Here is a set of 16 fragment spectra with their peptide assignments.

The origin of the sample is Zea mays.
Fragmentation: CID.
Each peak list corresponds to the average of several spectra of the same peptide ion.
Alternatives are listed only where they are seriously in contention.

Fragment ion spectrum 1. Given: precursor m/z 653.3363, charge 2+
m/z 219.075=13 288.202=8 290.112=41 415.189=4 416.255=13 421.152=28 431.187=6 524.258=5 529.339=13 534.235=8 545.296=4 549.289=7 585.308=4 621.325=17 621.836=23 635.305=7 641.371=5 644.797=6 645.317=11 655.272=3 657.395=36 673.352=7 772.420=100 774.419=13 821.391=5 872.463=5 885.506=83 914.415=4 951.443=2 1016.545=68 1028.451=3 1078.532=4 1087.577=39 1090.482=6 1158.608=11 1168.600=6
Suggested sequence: M[Oxidation]AAMIDQLQIR (secure, 99%)
Share of listed intensity explained: 82%
What each peak is: {"219.075": "b2", "288.202": "y2", "290.112": "b3", "416.255": "y3", "421.152": "b4", "431.187": "AMID internal", "529.339": "y4", "534.235": "b5", "621.325": "precursor-CH4SO^2", "621.836": "precursor-CH4SO^2 M+1", "657.395": "y5", "772.420": "y6", "885.506": "y7", "1016.545": "y8", "1087.577": "y9", "1158.608": "y10"}

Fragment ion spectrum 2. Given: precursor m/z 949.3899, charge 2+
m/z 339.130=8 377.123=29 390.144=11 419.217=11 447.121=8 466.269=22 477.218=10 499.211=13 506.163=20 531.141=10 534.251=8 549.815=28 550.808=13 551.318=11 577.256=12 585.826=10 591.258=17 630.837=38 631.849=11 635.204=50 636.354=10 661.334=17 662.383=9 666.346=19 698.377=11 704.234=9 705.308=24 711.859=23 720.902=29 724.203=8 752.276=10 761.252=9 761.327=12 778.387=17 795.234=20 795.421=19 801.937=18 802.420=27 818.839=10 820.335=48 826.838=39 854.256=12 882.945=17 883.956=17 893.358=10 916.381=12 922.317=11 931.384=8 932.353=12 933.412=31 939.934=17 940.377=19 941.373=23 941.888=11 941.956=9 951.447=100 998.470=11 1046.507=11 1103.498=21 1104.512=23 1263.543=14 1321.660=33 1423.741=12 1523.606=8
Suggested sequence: NMMEEC[Carbamidomethyl]GLLDNGDGSQK (secure, 99%)
Share of listed intensity explained: 35%
What each peak is: {"377.123": "b3", "419.217": "y4", "506.163": "b4", "534.251": "y5", "591.258": "y6", "635.204": "b5", "705.308": "y7", "761.327": "y14^2", "795.234": "b6", "820.335": "y8", "826.838": "y15^2", "916.381": "y9-NH3", "933.412": "y9", "940.377": "precursor-H2O^2", "1046.507": "y10", "1103.498": "y11", "1104.512": "y11 M+1", "1263.543": "y12"}

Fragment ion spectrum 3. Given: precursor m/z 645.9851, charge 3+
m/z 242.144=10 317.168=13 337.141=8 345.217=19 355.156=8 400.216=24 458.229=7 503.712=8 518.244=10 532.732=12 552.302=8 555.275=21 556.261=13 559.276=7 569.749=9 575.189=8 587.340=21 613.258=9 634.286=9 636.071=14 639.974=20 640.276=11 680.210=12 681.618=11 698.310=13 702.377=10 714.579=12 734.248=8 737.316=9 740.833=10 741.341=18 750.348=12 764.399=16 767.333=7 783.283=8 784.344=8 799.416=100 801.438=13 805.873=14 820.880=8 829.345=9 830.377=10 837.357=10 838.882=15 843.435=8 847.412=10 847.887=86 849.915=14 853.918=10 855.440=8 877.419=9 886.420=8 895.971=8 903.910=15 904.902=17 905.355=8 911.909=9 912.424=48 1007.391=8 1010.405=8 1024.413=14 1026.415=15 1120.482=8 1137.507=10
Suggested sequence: LQDVN[Deamidated]HGN[Deamidated]GSLPDIEGIR (probable, 90%)
Share of listed intensity explained: 42%
What each peak is: {"242.144": "b2", "345.217": "y3", "400.216": "y7^2", "503.712": "b10-H2O^2", "587.340": "y5", "639.974": "precursor-H2O^3", "702.377": "y6", "740.833": "y14^2", "741.341": "y14^2 M+1", "799.416": "y7", "838.882": "y16-H2O^2", "847.887": "y16^2", "911.909": "y17^2", "1007.391": "b10-NH3", "1024.413": "b10", "1120.482": "b11-NH3", "1137.507": "b11"}

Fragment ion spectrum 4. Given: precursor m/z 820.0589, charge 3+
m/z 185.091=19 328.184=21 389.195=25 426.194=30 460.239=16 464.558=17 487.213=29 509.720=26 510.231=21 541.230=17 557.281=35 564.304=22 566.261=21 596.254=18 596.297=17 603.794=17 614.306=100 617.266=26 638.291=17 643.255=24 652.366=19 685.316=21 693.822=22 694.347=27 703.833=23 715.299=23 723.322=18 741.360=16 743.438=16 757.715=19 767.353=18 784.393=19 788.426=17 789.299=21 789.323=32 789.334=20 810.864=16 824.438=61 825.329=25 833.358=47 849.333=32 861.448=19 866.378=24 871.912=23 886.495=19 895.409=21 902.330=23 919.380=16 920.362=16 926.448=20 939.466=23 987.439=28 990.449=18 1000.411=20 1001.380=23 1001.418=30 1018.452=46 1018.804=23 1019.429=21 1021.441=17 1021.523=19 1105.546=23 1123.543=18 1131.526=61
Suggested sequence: NAPEGTYDAVIVDSSDPIGPAQEL (probable, 90%)
Share of listed intensity explained: 37%
What each peak is: {"328.184": "IVD internal", "389.195": "y3", "426.194": "PAQE internal", "460.239": "y4", "557.281": "y5", "564.304": "PIGPAQ internal", "596.297": "y6-H2O", "614.306": "y6", "715.299": "b7-H2O", "824.438": "y8", "902.330": "b9-NH3", "919.380": "b9", "939.466": "y9", "990.449": "a10", "1000.411": "b10-H2O", "1001.418": "b10-NH3", "1018.452": "b10", "1131.526": "b11"}

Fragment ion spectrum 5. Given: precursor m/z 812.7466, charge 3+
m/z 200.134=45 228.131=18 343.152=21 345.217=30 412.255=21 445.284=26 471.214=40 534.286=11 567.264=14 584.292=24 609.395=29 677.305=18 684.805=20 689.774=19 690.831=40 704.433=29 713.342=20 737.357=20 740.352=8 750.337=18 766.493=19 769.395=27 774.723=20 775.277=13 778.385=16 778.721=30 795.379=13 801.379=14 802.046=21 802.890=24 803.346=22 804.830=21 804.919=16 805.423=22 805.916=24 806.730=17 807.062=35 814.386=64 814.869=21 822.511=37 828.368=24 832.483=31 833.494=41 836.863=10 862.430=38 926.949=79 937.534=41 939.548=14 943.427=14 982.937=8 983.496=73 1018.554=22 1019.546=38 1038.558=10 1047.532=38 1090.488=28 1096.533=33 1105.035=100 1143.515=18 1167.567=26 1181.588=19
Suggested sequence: NLDQLEDAKDLDEN[Deamidated]GGVHVLLK (secure, 99%)
Share of listed intensity explained: 54%
What each peak is: {"200.134": "a2", "228.131": "b2", "343.152": "b3", "471.214": "b4", "567.264": "b5-NH3", "584.292": "b5", "609.395": "y5", "677.305": "b12-NH3^2", "713.342": "b6", "750.337": "b13^2", "769.395": "y14^2", "774.723": "y21^3", "804.919": "y15^2", "805.423": "y15^2 M+1", "805.916": "y15^2 M+2", "806.730": "precursor-H2O^3", "807.062": "precursor-NH3^3", "822.511": "y8", "828.368": "b7", "862.430": "y16^2", "926.949": "y17^2", "937.534": "y9", "982.937": "b18^2", "983.496": "y18^2", "1047.532": "y19^2", "1096.533": "y20-NH3^2", "1105.035": "y20^2", "1181.588": "y11"}

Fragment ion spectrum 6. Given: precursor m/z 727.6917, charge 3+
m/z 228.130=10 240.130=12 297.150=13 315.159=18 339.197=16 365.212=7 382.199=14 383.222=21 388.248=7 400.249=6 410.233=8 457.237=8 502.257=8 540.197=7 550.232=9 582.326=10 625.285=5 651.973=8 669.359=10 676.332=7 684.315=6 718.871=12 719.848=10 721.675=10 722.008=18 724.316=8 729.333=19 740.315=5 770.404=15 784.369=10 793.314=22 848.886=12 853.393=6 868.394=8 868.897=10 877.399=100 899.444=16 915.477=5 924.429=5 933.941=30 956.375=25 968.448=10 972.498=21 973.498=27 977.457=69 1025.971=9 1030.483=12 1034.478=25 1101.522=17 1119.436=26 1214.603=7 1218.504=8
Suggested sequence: LNSIGEESHLAMETSGHGALK (secure, 99%)
Share of listed intensity explained: 61%
What each peak is: {"228.130": "b2", "297.150": "b3-H2O", "315.159": "b3", "388.248": "y4", "410.233": "b4-H2O", "582.326": "y6", "651.973": "y19^3", "669.359": "y7", "676.332": "y13^2", "719.848": "y14^2", "721.675": "precursor-H2O^3", "722.008": "precursor-NH3^3", "770.404": "y8", "784.369": "y15^2", "848.886": "y16^2", "868.394": "y17-H2O^2", "868.897": "y17-H2O^2 M+1", "877.399": "y17^2", "899.444": "y9", "933.941": "y18^2", "968.448": "y19-H2O^2", "977.457": "y19^2", "1025.971": "y20-NH3^2", "1030.483": "y10", "1034.478": "y20^2", "1101.522": "y11", "1214.603": "y12"}

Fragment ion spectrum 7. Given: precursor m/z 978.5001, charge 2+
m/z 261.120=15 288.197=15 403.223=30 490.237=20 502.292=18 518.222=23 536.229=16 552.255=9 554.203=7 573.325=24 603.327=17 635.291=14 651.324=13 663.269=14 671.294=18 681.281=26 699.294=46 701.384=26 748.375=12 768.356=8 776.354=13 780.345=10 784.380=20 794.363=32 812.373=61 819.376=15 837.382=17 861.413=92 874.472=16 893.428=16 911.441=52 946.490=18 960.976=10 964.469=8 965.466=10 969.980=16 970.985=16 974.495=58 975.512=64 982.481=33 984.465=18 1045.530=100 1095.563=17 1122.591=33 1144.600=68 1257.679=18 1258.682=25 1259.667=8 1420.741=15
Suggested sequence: LM[Oxidation]SSTYIVALC[Carbamidomethyl]QAVDLR (secure, 99%)
Share of listed intensity explained: 80%
What each peak is: {"261.120": "b2", "288.197": "y2", "403.223": "y3", "502.292": "y4", "518.222": "b5-H2O", "536.229": "b5", "573.325": "y5", "635.291": "b6-CH4SO", "671.294": "a6", "681.281": "b6-H2O", "699.294": "b6", "701.384": "y6", "748.375": "b7-CH4SO", "784.380": "a7", "794.363": "b7-H2O", "812.373": "b7", "861.413": "y7", "893.428": "b8-H2O", "911.441": "b8", "946.490": "precursor-CH4SO^2", "964.469": "b9-H2O", "969.980": "precursor-NH3^2", "974.495": "y8", "975.512": "y8 M+1", "982.481": "b9", "1045.530": "y9", "1095.563": "b10", "1144.600": "y10", "1257.679": "y11", "1258.682": "y11 M+1", "1259.667": "y11 M+2", "1420.741": "y12"}

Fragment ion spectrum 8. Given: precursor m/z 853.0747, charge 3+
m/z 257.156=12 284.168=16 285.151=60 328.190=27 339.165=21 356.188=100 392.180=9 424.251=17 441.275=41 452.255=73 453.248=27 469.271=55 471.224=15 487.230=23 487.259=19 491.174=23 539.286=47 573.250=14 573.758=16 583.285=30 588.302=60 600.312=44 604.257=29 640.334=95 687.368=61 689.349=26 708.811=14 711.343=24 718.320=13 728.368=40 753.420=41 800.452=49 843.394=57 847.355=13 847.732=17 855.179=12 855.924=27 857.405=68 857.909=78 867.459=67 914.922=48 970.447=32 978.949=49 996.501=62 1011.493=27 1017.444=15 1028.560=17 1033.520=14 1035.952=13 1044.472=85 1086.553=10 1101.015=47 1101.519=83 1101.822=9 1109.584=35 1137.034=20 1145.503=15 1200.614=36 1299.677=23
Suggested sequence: LGNALMQ[Deamidated]DPAMSSMLENLTSPAHK (secure, 98%)
Share of listed intensity explained: 56%
What each peak is: {"257.156": "a3", "284.168": "y2", "285.151": "b3", "328.190": "a4", "339.165": "b4-NH3", "356.188": "b4", "441.275": "a5", "452.255": "y4", "469.271": "b5", "539.286": "y5", "583.285": "b6-NH3", "600.312": "b6", "640.334": "y6", "711.343": "b7-H2O", "753.420": "y7", "857.405": "y16^2", "857.909": "y16^2 M+1", "867.459": "y8", "914.922": "y17^2", "970.447": "y18-H2O^2", "996.501": "y9", "1035.952": "y19-H2O^2", "1101.519": "y20^2", "1109.584": "y10", "1137.034": "y21^2"}

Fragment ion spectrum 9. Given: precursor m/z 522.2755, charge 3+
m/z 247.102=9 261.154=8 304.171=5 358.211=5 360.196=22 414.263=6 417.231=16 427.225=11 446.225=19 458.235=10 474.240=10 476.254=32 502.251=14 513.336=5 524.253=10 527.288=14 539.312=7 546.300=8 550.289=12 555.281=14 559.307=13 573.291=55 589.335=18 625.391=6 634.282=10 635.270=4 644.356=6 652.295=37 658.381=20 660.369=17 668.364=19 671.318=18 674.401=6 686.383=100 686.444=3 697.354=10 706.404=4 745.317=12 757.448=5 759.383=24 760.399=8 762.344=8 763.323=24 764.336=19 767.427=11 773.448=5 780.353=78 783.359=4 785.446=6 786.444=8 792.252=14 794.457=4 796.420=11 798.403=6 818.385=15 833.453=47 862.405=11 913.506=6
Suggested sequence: PSLFGALVQEYANR (probable, 90%)
Share of listed intensity explained: 53%
What each peak is: {"261.154": "LF internal", "360.196": "y3", "427.225": "b4-H2O", "502.251": "b5", "555.281": "b6-H2O", "573.291": "b6", "634.282": "y5-H2O", "635.270": "y5-NH3", "652.295": "y5", "658.381": "a7", "668.364": "b7-H2O", "686.383": "b7", "757.448": "a8", "762.344": "y6-H2O", "763.323": "y6-NH3", "764.336": "y6-NH3 M+1", "767.427": "b8-H2O", "780.353": "y6", "785.446": "b8", "862.405": "y7-NH3", "913.506": "b9"}

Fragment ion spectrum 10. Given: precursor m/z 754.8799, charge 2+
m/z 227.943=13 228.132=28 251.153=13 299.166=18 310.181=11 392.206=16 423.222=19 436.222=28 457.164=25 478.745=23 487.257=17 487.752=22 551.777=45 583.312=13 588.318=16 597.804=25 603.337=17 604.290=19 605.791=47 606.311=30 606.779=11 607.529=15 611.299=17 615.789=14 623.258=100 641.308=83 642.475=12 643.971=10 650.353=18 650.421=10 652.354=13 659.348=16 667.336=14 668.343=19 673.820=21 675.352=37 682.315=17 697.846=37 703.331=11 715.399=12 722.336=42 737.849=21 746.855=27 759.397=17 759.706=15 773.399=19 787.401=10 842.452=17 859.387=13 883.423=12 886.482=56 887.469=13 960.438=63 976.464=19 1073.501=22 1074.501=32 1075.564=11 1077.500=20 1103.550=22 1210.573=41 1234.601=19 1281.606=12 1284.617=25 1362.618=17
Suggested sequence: NIAHLTHVSEMEK (secure, 99%)
Share of listed intensity explained: 49%
What each peak is: {"228.132": "b2", "299.166": "b3", "423.222": "AHLT internal", "436.222": "b4", "478.745": "b9-NH3^2", "487.257": "b9^2", "551.777": "b10^2", "605.791": "y10^2", "623.258": "y5", "641.308": "y11^2", "650.353": "b6", "697.846": "y12^2", "722.336": "y6", "787.401": "b7", "859.387": "y7", "886.482": "b8", "960.438": "y8", "1073.501": "y9", "1210.573": "y10", "1281.606": "y11", "1362.618": "b12"}

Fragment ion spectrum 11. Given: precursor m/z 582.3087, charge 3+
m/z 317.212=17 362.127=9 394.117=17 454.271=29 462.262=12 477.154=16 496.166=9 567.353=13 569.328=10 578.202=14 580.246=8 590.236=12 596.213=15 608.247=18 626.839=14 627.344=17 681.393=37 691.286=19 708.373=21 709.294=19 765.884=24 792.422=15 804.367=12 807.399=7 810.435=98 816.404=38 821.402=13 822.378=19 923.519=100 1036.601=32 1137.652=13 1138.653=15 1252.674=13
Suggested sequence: LTDYDTLLENIHGLK (secure, 99%)
Share of listed intensity explained: 89%
What each peak is: {"317.212": "y3", "394.117": "DYD internal", "454.271": "y4", "462.262": "y8^2", "567.353": "y5", "569.328": "y10^2", "580.246": "a5", "590.236": "b5-H2O", "608.247": "b5", "626.839": "y11^2", "627.344": "y11^2 M+1", "681.393": "y6", "691.286": "b6-H2O", "708.373": "y12^2", "709.294": "b6", "765.884": "y13^2", "792.422": "y7-H2O", "804.367": "b7-H2O", "807.399": "y14-H2O^2", "810.435": "y7", "816.404": "y14^2", "822.378": "b7", "923.519": "y8", "1036.601": "y9", "1137.652": "y10", "1138.653": "y10 M+1", "1252.674": "y11"}

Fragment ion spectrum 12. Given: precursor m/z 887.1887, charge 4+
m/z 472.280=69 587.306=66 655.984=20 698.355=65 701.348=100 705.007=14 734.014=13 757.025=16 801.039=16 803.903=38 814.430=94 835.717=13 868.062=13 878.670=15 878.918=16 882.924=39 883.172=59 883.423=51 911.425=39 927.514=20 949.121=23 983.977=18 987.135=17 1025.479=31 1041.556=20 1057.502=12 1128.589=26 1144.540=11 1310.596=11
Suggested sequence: NSKPEKPSSAAGAGLPNPFDFSSMSNLLNDPSIR (probable, 90%)
Share of listed intensity explained: 86%
What each peak is: {"472.280": "y4", "587.306": "y5", "655.984": "b20^3", "698.355": "b15^2", "701.348": "y6", "705.007": "b21^3", "734.014": "b22^3", "803.903": "b17^2", "814.430": "y7", "835.717": "b25^3", "882.924": "precursor-NH3^4", "883.172": "precursor-NH3^4 M+1", "883.423": "precursor-NH3^4 M+2", "911.425": "b27^3", "927.514": "y8", "949.121": "b28^3", "987.135": "b29^3", "1025.479": "b30^3", "1041.556": "y9", "1128.589": "y10"}

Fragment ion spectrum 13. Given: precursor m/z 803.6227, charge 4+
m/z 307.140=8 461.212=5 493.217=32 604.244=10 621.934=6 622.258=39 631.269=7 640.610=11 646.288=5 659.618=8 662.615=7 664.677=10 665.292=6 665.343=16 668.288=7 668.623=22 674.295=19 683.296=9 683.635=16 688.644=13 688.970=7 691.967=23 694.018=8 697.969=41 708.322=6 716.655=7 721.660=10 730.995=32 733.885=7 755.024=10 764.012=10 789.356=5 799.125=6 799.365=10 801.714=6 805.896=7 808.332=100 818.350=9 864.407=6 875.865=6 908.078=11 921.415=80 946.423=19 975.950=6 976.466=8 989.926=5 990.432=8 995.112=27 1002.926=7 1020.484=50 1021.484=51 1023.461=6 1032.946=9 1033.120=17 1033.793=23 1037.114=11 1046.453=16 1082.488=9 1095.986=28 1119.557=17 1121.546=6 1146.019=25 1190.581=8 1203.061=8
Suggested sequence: LN[Deamidated]FDAFHGDKDHGGVHDGTAVVLWEWC[Carbamidomethyl]K (probable, 90%)
Share of listed intensity explained: 49%
What each peak is: {"307.140": "y2", "461.212": "y6^2", "493.217": "y3", "604.244": "y4-H2O", "621.934": "b17^3", "622.258": "y4", "631.269": "b11^2", "789.356": "y21^3", "799.365": "precursor-NH3^4", "808.332": "y5", "921.415": "y6", "975.950": "y17^2", "976.466": "y17^2 M+1", "995.112": "y26^3", "1002.926": "b19-NH3^2", "1020.484": "y7", "1021.484": "y7 M+1", "1119.557": "y8", "1146.019": "b22^2", "1190.581": "y9"}

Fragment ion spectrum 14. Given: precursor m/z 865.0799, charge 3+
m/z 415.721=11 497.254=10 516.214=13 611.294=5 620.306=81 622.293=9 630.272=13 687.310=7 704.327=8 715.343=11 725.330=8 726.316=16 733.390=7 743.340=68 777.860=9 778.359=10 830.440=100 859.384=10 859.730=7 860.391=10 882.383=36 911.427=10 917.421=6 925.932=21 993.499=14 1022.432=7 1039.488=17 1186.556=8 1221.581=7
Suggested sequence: MQQGAGGLPAGAFGEGGNYPLPGSGFR (probable, 90%)
Share of listed intensity explained: 85%
What each peak is: {"415.721": "y8^2", "497.254": "y9^2", "516.214": "b5", "611.294": "y12^2", "620.306": "y6", "704.327": "y14^2", "715.343": "a8", "725.330": "b8-H2O", "726.316": "b8-NH3", "733.390": "y7", "743.340": "b8", "777.860": "y15^2", "778.359": "y15^2 M+1", "830.440": "y8", "859.384": "precursor-NH3^3", "859.730": "precursor-NH3^3 M+1", "911.427": "b10", "917.421": "y19-NH3^2", "925.932": "y19^2", "993.499": "y9", "1039.488": "b12", "1186.556": "b13", "1221.581": "y12"}

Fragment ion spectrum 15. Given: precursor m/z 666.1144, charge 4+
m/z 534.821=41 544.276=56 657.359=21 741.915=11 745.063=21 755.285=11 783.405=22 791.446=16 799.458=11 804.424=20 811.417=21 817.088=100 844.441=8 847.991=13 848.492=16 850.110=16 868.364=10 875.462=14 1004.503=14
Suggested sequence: LVTDGTENHLVLWDLRPLGLTGNK (probable, 90%)
Share of listed intensity explained: 60%
What each peak is: {"534.821": "y10^2", "741.915": "y13^2", "745.063": "y20^3", "783.405": "y21^3", "791.446": "y14^2", "799.458": "y8", "817.088": "y22^3", "847.991": "y15^2", "848.492": "y15^2 M+1", "850.110": "y23^3"}

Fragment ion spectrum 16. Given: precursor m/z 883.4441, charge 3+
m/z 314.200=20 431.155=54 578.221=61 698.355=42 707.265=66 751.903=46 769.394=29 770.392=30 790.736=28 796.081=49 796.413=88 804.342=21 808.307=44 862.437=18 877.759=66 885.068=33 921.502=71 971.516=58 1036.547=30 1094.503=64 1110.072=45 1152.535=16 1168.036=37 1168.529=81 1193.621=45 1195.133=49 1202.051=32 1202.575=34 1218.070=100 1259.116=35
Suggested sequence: M[Oxidation]DPAFETPNKPPPTLLNAATWALH (probable, 90%)
Share of listed intensity explained: 43%
What each peak is: {"431.155": "b4", "578.221": "b5", "698.355": "y6", "707.265": "b6", "769.394": "y7", "796.081": "y22^3", "796.413": "y22^3 M+1", "808.307": "b7", "877.759": "precursor-NH3^3", "971.516": "y18^2", "1193.621": "y22^2"}